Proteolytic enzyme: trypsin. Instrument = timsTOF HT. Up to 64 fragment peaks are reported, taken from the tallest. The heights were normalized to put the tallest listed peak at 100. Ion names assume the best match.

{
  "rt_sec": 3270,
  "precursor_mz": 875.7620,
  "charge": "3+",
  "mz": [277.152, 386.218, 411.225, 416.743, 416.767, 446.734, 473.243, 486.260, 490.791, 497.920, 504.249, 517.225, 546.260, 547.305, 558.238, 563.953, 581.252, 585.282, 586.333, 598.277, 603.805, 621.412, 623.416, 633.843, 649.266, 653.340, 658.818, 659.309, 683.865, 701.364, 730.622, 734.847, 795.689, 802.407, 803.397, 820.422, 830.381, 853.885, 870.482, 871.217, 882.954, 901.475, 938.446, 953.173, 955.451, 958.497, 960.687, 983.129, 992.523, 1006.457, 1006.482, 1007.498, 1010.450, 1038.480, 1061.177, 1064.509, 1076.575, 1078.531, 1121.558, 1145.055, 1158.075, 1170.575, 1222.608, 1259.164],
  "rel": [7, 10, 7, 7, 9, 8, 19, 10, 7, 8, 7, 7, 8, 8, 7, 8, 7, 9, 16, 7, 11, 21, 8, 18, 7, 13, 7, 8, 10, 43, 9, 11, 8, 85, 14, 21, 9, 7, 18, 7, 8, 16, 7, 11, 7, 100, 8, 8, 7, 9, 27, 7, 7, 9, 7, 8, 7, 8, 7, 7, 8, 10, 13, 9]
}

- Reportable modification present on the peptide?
  No, none.

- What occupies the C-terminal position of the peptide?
  R = arginine.

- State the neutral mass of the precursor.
  M = (m/z − 1.00728) × 3 = 2624.264 Da.

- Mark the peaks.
  277.15 b2, 386.22 y3, 473.24 y4, 586.33 y5, 701.36 y6, 802.41 y7, 803.40 b8-17, 820.42 b8, 901.48 y8, 958.50 y9, 1006.48 b10, 1121.56 y10, 1222.61 y11

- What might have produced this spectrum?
  IYTTNGAVADYFSTYGVTDISNPR
Confidence: 0.99

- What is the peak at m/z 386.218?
  The identity of the m/z 386.218 peak is y3: the last 3 residues (NPR), charge 1+.

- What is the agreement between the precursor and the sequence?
  Using the theoretical m/z of 875.7538, one obtains an error of +9.4 ppm.